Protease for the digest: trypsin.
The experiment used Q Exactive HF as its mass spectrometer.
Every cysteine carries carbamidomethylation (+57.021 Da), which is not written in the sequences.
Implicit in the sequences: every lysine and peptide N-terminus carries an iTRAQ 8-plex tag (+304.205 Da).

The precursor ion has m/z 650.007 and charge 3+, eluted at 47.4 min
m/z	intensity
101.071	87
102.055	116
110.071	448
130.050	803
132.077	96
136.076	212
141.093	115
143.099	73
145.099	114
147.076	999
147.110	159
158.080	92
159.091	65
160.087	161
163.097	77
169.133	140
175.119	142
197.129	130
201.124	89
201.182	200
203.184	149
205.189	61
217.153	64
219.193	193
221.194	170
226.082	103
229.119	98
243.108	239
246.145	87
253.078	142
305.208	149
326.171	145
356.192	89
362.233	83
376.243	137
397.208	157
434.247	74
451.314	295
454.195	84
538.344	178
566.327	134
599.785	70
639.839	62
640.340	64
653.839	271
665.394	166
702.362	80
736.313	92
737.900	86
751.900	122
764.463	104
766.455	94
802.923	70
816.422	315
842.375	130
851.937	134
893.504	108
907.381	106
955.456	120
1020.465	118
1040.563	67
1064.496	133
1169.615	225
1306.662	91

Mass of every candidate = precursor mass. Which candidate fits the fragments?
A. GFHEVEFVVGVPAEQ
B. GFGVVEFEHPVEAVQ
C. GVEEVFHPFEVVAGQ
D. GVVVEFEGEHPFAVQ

B

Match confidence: almost certain, 99%
Peak identities:
101.071: Q immonium
102.055: E immonium
110.071: H immonium
130.050: y1-NH3
147.076: y1
169.133: PV-CO internal
197.129: PV internal
229.119: y2-NH3
246.145: y2
326.171: PVE internal
362.233: b1
397.208: PVEA internal
566.327: b3
653.839: b9²⁺
665.394: b4
702.362: b10²⁺
751.900: b11²⁺
764.463: b5
816.422: b12²⁺
851.937: b13²⁺
893.504: b6
1040.563: b7
1169.615: b8
1306.662: b9